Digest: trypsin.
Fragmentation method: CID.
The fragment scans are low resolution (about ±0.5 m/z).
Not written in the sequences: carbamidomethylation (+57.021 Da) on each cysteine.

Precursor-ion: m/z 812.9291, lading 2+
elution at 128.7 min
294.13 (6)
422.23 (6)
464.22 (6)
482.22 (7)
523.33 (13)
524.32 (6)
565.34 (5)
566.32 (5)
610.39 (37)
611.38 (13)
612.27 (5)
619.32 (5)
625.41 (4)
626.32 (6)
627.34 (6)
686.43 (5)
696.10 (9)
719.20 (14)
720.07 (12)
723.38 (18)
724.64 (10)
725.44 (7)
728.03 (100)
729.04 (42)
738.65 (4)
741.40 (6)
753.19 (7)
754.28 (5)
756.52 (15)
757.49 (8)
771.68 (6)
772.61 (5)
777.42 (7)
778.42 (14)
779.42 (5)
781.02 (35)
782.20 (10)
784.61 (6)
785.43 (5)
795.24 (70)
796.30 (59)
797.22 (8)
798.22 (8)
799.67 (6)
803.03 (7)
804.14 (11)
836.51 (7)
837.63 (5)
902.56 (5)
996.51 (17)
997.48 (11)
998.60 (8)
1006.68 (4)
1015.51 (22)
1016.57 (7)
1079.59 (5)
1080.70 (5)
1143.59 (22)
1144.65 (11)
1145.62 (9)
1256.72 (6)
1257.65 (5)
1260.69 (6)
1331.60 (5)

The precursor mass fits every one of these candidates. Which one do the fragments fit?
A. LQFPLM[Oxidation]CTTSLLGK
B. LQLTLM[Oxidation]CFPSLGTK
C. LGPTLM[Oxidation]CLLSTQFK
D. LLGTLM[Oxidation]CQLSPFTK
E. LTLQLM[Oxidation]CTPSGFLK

C, which is LGPTLM[Oxidation]CLLSTQFK. A count of matched b and y ions gives 3 for A, 1 for B, 15 for C, 1 for D and 2 for E.

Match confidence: 99%
Matched peaks: 294.13 (y2), 422.23 (y3), 464.22 (b5-H2O), 482.22 (b5), 523.33 (y4), 610.39 (y5), 723.38 (y6), 728.03 (y12^2+), 756.52 (y13^2+), 804.14 (precursor-H2O^2+), 836.51 (y7), 902.56 (b8), 996.51 (y8), 997.48 (y8 isotope), 1015.51 (b9), 1016.57 (b9 isotope), 1143.59 (y9), 1144.65 (y9 isotope), 1256.72 (y10), 1257.65 (y10 isotope), 1331.60 (b12)